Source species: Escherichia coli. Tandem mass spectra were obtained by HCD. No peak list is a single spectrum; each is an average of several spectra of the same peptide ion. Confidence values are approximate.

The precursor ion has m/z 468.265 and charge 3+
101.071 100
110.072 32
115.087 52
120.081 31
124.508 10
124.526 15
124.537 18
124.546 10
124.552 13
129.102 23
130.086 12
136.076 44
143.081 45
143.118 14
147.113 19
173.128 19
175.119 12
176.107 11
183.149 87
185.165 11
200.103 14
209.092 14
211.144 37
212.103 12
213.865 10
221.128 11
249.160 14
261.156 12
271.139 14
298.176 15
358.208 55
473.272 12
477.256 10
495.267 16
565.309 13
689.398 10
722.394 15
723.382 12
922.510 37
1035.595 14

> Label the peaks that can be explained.
147.113  y1 +K
261.156  y2 +N
358.208  y3 +P
495.267  y4 +H
722.394  y6 +QV
922.510  y8 +SI
1035.595  y9 +L
143.081  b2 +AA
271.139  b3 +Q
129.102  y1-H2O
130.086  y1-NH3
477.256  y4-H2O
115.087  a2
298.176  internal PLS
101.071  imm(Q)
110.072  imm(H)

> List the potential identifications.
{"AAQPLSIQVHPNK": "99%"}